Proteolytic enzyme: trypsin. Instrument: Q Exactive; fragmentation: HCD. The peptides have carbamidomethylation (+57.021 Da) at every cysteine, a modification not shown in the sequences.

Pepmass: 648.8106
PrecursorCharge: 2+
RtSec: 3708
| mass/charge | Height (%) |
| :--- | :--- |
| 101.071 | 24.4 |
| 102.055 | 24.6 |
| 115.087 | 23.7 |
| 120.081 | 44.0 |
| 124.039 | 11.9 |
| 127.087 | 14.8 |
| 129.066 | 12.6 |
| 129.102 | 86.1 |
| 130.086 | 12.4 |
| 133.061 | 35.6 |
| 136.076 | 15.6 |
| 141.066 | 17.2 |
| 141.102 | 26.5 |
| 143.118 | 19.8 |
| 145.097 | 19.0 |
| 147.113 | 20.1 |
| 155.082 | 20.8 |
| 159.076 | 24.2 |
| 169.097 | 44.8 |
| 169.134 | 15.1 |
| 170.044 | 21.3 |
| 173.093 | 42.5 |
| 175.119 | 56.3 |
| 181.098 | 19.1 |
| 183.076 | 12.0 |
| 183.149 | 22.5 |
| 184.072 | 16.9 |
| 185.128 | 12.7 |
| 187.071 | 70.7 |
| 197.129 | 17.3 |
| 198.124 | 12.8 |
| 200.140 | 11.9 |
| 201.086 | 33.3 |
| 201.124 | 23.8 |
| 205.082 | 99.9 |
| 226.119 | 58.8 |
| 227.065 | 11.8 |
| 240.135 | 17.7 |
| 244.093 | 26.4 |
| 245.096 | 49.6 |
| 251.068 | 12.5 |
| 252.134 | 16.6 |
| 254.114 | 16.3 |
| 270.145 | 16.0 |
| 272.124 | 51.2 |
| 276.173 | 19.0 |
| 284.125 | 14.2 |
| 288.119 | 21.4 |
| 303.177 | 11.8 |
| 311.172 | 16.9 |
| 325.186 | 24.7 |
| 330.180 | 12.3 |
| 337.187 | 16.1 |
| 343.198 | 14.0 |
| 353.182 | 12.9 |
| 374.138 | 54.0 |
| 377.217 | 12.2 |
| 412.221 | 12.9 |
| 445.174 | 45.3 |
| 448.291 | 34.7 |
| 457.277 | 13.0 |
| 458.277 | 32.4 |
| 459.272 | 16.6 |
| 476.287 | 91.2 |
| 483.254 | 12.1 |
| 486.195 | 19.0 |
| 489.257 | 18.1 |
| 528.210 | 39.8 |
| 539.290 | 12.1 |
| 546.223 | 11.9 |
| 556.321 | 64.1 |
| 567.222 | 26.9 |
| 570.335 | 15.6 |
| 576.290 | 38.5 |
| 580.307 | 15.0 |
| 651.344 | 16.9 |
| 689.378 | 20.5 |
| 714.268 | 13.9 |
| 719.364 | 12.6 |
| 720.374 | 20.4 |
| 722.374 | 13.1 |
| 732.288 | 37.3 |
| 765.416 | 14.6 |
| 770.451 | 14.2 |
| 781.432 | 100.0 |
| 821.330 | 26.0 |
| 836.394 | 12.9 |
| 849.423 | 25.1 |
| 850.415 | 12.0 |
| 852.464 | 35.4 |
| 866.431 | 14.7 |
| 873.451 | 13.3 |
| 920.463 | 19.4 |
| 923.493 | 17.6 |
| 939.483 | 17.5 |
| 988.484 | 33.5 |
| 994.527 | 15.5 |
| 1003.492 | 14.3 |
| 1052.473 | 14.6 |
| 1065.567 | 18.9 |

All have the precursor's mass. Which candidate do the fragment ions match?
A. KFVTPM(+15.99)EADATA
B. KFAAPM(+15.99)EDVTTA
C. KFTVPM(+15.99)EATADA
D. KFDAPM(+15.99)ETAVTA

Chosen: C (KFTVPM(+15.99)EATADA).

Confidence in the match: confident, 99%
Peak identities:
  205.082 y2
  476.287 b4
  187.071 y2-H2O
  556.321 b5-NH3
  374.138 PM(+15.99)E internal
  445.174 PM(+15.99)EA internal
  120.081 F immonium
  448.291 a4
  458.277 b4-H2O
  821.330 y8
  849.423 b7
  102.055 E immonium
  288.119 TAD internal
  720.374 b6
  920.463 b8
  276.173 b2
  1003.492 b9-H2O
  377.217 b3
  546.223 PM(+15.99)EAT internal